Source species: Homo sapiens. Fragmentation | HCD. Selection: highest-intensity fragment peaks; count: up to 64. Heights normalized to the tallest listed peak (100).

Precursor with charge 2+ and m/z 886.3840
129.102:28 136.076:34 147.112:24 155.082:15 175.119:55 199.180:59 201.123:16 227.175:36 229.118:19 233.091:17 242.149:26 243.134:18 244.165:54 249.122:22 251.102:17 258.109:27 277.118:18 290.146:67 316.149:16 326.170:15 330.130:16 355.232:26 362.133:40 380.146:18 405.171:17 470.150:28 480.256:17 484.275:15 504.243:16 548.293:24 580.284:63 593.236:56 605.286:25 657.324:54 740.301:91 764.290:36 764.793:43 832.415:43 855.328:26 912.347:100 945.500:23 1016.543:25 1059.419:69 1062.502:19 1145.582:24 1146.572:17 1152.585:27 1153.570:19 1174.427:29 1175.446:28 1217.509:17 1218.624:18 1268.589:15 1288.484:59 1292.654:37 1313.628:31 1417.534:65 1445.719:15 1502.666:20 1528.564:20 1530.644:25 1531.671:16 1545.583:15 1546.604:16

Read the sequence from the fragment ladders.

The precursor at m/z 886.3840 with charge 2+ has a neutral mass of 1770.753 Da.

y-ion ladder, read starting at the C-terminus, from H2O plus a proton (19.018):
y1 175.119: +156.101 = R
y2 290.146: +115.027 = D
y3 405.171: +115.025 = D
y5 593.236: +188.065 = a gap, perhaps G + M, or S + T
y6 740.301: +147.065 = F
y7 855.328: +115.027 = D
y8 912.347: +57.019 = G
y9 1059.419: +147.072 = F
y11 1288.484: +229.065 = a gap, perhaps D + N
y12 1417.534: +129.050 = E
y13 1545.583: +128.049 = Q
What is left from the last y ion to MH+: 226.18 = a gap consistent with L/I + L/I

b-ion ladder, read starting at the N-terminus, from a single proton (1.007):
b2 227.175: +226.168 = a gap consistent with L/I + L/I
b3 355.232: +128.057 = Q
b4 484.275: +129.043 = E

These steps get as far as {226.168}QE{229.065}FGDF{188.065}DDR, leaving the gaps open.

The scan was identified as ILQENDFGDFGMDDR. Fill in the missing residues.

Gap 226.168 -> IL (226.168)
Gap 229.065 -> ND (229.070)
Gap 188.065 -> GM (188.062)
The whole peptide comes to 1770.752 Da, against 1770.753 measured.

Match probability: 0.99
Fragment ions:
- 175.119: y1
- 199.180: a2
- 227.175: b2
- 242.149: internal-LQ
- 258.109: internal-QE
- 290.146: y2
- 355.232: b3
- 405.171: y3
- 484.275: b4
- 593.236: y5
- 740.301: y6
- 764.290: y13-H2O++
- 764.793: y13-NH3++
- 855.328: y7
- 912.347: y8
- 1059.419: y9
- 1288.484: y11
- 1417.534: y12
- 1528.564: y13-NH3
- 1545.583: y13